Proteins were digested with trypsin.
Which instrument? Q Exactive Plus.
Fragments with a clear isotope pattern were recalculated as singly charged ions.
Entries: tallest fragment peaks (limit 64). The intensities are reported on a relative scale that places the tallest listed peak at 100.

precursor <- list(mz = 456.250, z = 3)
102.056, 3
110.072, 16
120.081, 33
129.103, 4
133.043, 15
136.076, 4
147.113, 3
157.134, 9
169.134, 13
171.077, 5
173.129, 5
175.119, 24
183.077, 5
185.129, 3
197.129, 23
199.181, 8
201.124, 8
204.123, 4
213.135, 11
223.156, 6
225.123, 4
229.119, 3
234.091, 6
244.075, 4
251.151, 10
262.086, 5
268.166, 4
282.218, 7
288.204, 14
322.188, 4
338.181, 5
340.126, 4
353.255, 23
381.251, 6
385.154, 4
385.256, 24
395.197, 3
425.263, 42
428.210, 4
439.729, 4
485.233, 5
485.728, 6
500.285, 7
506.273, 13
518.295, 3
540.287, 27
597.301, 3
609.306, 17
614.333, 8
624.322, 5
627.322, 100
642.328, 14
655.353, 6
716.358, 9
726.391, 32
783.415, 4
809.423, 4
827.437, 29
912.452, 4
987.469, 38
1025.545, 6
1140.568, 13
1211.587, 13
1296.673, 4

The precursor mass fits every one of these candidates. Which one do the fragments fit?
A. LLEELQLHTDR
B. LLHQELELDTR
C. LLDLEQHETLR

C; LLDLEQHETLR. Matched b and y ions per candidate: 5 for A, 3 for B and 8 for C.

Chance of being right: 99%
Fragment matches: 102.056 = imm E; 110.072 = imm H; 175.119 = y(1); 199.181 = a(2); 288.204 = y(2); 500.285 = y(4)-18; 518.295 = y(4); 655.353 = y(5); 783.415 = y(6); 912.452 = y(7); 1025.545 = y(8); 1140.568 = y(9)